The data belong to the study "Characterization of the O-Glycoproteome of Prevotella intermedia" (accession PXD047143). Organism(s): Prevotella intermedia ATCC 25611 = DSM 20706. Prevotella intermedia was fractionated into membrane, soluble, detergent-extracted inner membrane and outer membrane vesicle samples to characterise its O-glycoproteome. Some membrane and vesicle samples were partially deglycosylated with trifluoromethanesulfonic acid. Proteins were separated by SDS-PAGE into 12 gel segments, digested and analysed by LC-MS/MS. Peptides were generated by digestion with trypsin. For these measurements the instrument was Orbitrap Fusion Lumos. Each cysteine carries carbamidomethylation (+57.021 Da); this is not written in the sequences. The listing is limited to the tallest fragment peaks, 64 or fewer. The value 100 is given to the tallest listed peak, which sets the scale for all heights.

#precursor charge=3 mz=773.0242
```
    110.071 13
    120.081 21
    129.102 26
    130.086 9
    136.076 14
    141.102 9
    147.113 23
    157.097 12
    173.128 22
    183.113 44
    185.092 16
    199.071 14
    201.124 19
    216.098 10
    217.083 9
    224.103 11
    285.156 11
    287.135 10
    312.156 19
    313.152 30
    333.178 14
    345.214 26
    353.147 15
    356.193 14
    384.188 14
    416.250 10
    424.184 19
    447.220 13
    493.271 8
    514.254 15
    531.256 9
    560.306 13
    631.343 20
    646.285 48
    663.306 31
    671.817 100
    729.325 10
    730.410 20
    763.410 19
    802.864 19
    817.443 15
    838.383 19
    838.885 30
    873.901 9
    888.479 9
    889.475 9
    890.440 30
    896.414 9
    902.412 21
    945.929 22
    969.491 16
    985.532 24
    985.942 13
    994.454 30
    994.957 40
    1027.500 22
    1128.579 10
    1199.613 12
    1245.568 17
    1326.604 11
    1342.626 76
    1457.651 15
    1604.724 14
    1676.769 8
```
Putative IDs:
1. ISEPSGAAFDPSMHCVALNGEK (almost certain)
Modifications: only the fixed ones
Elemental formula: C98H153N27O34S2
Interpreted peaks:
```
    110.071 13 [imm. H]
    120.081 21 [imm. F]
    129.102 26 [y1-H2O+]
    130.086 9 [y1-NH3+]
    136.076 14 [n/a]
    141.102 9 [n/a]
    147.113 23 [y1+]
    157.097 12 [int PS-CO]
    173.128 22 [a2+]
    183.113 44 [b2-H2O+]
    185.092 16 [int PS]
    199.071 14 [int SE-H2O]
    201.124 19 [b2+]
    216.098 10 [int SGA]
    217.083 9 [int SE]
    224.103 11 [n/a]
    285.156 11 [int LNG]
    287.135 10 [int SGAA]
    312.156 19 [b3-H2O+]
    313.152 30 [int PSGA]
    333.178 14 [y3+]
    345.214 26 [n/a]
    353.147 15 [n/a]
    356.193 14 [int ALNG]
    384.188 14 [int PSGAA]
    416.250 10 [n/a]
    424.184 19 [n/a]
    447.220 13 [y4+]
    493.271 8 [n/a]
    514.254 15 [b5+]
    531.256 9 [int PSGAAF]
    560.306 13 [y5+]
    631.343 20 [y6+]
    646.285 48 [n/a]
    663.306 31 [y12-NH3++]
    671.817 100 [y12++]
    729.325 10 [y13++]
    730.410 20 [y7+]
    763.410 19 [n/a]
    802.864 19 [y14++]
    817.443 15 [n/a]
    838.383 19 [y15++]
    838.885 30 [y15++ isotope]
    873.901 9 [y16++]
    888.479 9 [n/a]
    889.475 9 [n/a]
    890.440 30 [y8+]
    896.414 9 [n/a]
    902.412 21 [y17++]
    945.929 22 [y18++]
    969.491 16 [n/a]
    985.532 24 [n/a]
    985.942 13 [y19-NH3++]
    994.454 30 [y19++]
    994.957 40 [y19++ isotope]
    1027.500 22 [y9+]
    1128.579 10 [n/a]
    1199.613 12 [n/a]
    1245.568 17 [y11+]
    1326.604 11 [n/a]
    1342.626 76 [y12+]
    1457.651 15 [y13+]
    1604.724 14 [y14+]
    1676.769 8 [n/a]
```